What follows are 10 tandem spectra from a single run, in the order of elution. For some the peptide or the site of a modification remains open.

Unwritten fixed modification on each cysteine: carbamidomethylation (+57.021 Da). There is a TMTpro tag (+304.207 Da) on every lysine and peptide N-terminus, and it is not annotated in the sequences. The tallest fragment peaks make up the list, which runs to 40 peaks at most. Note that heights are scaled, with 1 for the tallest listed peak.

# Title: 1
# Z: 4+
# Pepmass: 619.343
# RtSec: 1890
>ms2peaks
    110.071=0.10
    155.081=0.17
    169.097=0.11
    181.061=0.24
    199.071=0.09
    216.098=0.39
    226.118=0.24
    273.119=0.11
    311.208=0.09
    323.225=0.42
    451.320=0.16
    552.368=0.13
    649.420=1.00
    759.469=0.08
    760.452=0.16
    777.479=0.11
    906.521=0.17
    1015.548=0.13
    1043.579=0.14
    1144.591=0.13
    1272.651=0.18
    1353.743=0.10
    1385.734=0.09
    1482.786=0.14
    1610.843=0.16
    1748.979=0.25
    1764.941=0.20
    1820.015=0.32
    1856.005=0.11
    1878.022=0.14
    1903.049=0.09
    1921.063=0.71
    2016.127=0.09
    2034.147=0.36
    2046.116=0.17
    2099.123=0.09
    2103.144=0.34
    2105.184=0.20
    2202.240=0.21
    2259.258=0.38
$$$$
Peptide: SQGPALTASQSVHEQPTK - good, 90%
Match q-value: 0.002
Source protein: non-specific serine/threonine protein kinase (Tnik, A0A0G2K490)
Peaks accounted for: 451.320 is y(1); 552.368 is y(2); 649.420 is y(3); 777.479 is y(4); 906.521 is y(5); 1043.579 is y(6); 759.469 is y(4)-H2O; 760.452 is y(4)-NH3; 226.118 is internal-GPA; 110.071 is imm H

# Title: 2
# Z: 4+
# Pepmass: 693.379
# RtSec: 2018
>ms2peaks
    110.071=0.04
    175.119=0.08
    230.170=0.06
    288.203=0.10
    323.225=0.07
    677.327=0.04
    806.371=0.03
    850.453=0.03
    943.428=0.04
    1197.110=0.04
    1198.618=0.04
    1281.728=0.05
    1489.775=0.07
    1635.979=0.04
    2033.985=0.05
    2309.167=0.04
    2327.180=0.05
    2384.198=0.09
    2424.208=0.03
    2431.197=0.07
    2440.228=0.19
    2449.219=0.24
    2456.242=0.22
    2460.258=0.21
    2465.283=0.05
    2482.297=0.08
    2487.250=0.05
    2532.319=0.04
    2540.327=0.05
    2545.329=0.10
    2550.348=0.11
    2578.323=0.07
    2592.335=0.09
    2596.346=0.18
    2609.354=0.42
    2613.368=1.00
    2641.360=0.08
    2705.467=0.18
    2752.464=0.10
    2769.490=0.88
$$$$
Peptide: KSEVNDKNHEMEEIR - good, 90%
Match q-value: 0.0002
Peaks accounted for: 175.119 is y(1); 288.203 is y(2); 677.327 is y(5); 806.371 is y(6); 943.428 is y(7); 1489.775 is y(9); 2033.985 is y(14); 1281.728 is b(6); 2465.283 is b(13)-H2O; 110.071 is imm H

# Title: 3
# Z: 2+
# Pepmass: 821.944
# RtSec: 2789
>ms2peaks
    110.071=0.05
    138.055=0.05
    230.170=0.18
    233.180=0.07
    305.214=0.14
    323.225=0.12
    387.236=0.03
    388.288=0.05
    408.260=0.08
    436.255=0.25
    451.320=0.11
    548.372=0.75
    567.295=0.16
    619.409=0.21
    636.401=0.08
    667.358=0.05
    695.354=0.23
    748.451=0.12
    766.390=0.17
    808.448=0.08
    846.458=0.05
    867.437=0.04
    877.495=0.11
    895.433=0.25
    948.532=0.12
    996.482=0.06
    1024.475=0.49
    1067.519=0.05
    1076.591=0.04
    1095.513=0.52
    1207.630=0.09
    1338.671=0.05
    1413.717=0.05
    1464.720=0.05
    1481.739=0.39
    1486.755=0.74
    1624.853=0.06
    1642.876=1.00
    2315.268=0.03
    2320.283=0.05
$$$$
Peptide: MMQAEEAPK - firm, 99%
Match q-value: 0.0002
Source protein: Calcium-transporting ATPase type 2C member 1 (Atp2c1, Q64566)
Peaks accounted for: 451.320 is y(1); 548.372 is y(2); 619.409 is y(3); 748.451 is y(4); 877.495 is y(5); 948.532 is y(6); 1076.591 is y(7); 1207.630 is y(8); 436.255 is b(1); 567.295 is b(2); 695.354 is b(3); 766.390 is b(4); 895.433 is b(5); 1024.475 is b(6); 1095.513 is b(7); 408.260 is a(1); 667.358 is a(3); 867.437 is a(5); 996.482 is a(6); 1067.519 is a(7); 1642.876 is prec; 305.214 is intact tag

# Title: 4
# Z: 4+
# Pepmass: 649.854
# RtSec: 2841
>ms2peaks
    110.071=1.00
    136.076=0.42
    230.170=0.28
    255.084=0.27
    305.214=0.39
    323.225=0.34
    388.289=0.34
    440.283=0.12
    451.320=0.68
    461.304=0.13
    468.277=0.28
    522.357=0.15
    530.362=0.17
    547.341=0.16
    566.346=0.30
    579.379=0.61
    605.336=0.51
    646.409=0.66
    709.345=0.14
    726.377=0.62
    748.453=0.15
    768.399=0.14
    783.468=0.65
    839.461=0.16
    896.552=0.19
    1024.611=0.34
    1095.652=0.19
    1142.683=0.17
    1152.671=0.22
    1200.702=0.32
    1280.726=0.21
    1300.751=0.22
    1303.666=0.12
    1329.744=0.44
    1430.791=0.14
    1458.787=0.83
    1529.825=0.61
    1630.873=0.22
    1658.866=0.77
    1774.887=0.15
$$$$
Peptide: YHYKEEAEVICDK - firm, 99%
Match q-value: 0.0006
Source protein: N-acylneuraminate-9-phosphatase (Nanp, Q5M969)
Peaks accounted for: 451.320 is y(1); 566.346 is y(2); 726.377 is y(3); 839.461 is y(4); 468.277 is b(1); 605.336 is b(2); 768.399 is b(3); 1200.702 is b(4); 1329.744 is b(5); 1458.787 is b(6); 1529.825 is b(7); 1658.866 is b(8); 709.345 is y(3)-NH3; 440.283 is a(1); 1430.791 is a(6); 1630.873 is a(8); 110.071 is imm H; 136.076 is imm Y; 305.214 is intact tag

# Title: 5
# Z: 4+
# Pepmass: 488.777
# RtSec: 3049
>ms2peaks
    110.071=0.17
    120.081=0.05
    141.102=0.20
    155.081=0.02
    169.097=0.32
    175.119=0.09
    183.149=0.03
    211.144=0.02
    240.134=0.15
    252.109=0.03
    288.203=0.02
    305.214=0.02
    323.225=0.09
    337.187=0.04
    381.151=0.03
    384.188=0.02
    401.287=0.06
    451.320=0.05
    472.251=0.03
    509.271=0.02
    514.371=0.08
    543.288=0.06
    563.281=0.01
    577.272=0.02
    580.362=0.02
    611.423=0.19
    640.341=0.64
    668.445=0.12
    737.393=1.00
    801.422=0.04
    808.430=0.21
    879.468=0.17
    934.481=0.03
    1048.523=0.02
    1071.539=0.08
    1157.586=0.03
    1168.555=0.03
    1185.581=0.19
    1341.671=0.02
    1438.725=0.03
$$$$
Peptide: HNELTGDNVGPLILR - firm, 99%
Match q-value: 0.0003
Source protein: CDGSH iron-sulfur domain-containing protein 2 (Cisd2, A0ABK0LB68)
Peaks accounted for: 175.119 is y(1); 288.203 is y(2); 401.287 is y(3); 514.371 is y(4); 611.423 is y(5); 668.445 is y(6); 1071.539 is b(7); 1185.581 is b(8); 1341.671 is b(10); 1438.725 is b(11); 1168.555 is b(8)-NH3; 1157.586 is a(8); 110.071 is imm H; 305.214 is intact tag

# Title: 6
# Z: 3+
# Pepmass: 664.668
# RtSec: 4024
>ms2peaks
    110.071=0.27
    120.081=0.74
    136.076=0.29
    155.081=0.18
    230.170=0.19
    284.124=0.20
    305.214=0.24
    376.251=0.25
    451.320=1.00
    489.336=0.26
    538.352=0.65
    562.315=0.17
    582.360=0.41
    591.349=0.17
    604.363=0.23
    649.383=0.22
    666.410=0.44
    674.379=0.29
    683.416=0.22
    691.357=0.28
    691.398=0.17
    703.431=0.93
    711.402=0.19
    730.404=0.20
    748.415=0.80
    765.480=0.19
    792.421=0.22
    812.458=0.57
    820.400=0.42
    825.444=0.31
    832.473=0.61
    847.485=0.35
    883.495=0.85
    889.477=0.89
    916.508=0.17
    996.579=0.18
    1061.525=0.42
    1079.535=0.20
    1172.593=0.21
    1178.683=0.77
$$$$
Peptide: AGEEEPGEPFEIVER - good, 90%
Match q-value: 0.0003
Peaks accounted for: 792.421 is y(6); 889.477 is y(7); 1172.593 is y(10); 376.251 is b(1); 562.315 is b(3); 691.357 is b(4); 820.400 is b(5); 284.124 is internal-EPG; 120.081 is imm F; 305.214 is intact tag
Looks chimeric with: EGVIECSFVQSK, 3+, precursor 664.36. Ions: 451.320 is y(1); 538.352 is y(2); 666.410 is y(3); 703.431 is b(4); 765.480 is y(4); 832.473 is b(5); 1079.535 is b(7)

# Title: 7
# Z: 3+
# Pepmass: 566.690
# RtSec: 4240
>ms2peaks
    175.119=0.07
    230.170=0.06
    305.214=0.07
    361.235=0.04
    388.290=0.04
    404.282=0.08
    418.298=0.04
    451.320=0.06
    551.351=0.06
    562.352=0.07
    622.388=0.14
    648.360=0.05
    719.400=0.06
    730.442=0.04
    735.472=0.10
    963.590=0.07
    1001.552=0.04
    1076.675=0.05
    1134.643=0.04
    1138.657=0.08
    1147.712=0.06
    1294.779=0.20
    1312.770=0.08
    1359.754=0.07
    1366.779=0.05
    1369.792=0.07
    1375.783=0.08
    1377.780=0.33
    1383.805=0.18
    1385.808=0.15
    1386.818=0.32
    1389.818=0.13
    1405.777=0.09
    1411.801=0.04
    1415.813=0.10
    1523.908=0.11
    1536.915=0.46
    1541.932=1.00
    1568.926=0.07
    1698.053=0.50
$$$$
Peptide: VFAILENKR - firm, 99%
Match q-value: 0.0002
Peaks accounted for: 175.119 is y(1); 361.235 is y(3)^2; 963.590 is y(5); 1076.675 is y(6); 1147.712 is y(7); 1294.779 is y(8); 404.282 is b(1); 551.351 is b(2); 622.388 is b(3); 735.472 is b(4); 1698.053 is prec; 305.214 is intact tag

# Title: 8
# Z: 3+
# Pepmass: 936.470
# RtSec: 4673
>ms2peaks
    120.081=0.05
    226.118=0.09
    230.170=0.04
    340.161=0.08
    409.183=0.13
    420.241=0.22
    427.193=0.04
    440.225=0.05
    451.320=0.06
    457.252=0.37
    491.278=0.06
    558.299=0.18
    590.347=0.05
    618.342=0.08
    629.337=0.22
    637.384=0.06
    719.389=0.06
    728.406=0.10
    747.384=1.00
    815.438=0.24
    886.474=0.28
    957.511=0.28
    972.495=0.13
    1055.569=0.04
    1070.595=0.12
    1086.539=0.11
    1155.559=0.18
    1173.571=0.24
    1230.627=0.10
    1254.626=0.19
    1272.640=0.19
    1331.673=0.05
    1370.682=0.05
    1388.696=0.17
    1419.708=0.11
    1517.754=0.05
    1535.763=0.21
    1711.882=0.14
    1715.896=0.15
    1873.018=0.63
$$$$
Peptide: DPTEPQNSVFGTCLAASVATPGAGR - firm, 99%
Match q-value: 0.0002
Source protein: Plexin-B2 (Plxnb2, A6K7K6)
Peaks accounted for: 457.252 is y(5); 558.299 is y(6); 629.337 is y(7); 728.406 is y(8); 815.438 is y(9); 886.474 is y(10); 957.511 is y(11); 1070.595 is y(12); 1230.627 is y(13); 1331.673 is y(14); 1388.696 is y(15); 1535.763 is y(16); 420.241 is b(1); 618.342 is b(3); 747.384 is b(4); 972.495 is b(6); 1086.539 is b(7); 1173.571 is b(8); 1272.640 is b(9); 1419.708 is b(10); 440.225 is y(5)-NH3; 1370.682 is y(15)-H2O; 1517.754 is y(16)-H2O; 1155.559 is b(8)-H2O; 1254.626 is b(9)-H2O; 590.347 is a(3); 719.389 is a(4); 226.118 is internal-PQ; 340.161 is internal-PQN; 427.193 is internal-PQNS; 120.081 is imm F

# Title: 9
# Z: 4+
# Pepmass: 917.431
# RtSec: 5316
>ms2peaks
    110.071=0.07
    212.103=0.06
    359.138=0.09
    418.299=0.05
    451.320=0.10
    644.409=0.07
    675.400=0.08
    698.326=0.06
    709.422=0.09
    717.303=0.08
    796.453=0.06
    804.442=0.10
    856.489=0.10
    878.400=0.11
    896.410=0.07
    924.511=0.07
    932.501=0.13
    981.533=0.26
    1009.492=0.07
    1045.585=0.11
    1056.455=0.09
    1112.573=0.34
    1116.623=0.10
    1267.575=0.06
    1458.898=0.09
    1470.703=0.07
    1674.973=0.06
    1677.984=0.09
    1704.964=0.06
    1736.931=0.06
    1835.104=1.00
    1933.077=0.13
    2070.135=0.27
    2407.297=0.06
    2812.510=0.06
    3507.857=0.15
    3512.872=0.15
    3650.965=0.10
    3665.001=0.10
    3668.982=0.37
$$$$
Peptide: LYQSAGGMPGGM[+15.9949]PGGFPGGGAPPSGGASSGPTIEEVD - tentative, 60% / another sequence or form - tentative, 40%
Peaks accounted for: 418.299 is b(1); 709.422 is b(3); 796.453 is b(4); 924.511 is b(6); 981.533 is b(7); 1112.573 is b(8); 1470.703 is b(12)

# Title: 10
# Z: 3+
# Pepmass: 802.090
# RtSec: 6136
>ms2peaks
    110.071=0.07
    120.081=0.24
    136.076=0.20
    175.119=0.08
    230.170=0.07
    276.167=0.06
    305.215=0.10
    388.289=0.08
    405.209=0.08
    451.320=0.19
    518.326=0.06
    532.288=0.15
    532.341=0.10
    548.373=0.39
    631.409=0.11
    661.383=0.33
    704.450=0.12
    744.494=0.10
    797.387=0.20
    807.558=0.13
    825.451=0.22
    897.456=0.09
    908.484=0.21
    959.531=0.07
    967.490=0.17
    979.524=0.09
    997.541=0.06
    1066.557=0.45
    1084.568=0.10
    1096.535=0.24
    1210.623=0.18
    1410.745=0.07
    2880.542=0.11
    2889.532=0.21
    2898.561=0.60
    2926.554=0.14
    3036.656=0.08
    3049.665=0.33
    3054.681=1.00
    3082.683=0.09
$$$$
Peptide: NLEYTASLLEAVYIDETR - good, 90%
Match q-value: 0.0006
Source protein: Dual specificity calcium/calmodulin-dependent 3',5'-cyclic nucleotide phosphodiesterase 1B (Pde1b, Q01066)
Peaks accounted for: 175.119 is y(1); 276.167 is y(2); 405.209 is y(3); 532.341 is b(2); 661.383 is b(3); 136.076 is imm Y; 305.215 is intact tag

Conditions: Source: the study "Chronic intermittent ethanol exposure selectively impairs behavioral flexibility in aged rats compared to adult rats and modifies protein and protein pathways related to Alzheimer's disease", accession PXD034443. The sample analysed here came from Rattus norvegicus. Conditions of this sample: material: hippocampus; time: young adult (8 weeks old at start); tmt mix: ethanol gavage and water gavage rats; fraction: 24. Protease used: trypsin. The experiment used Q Exactive HF as its mass spectrometer.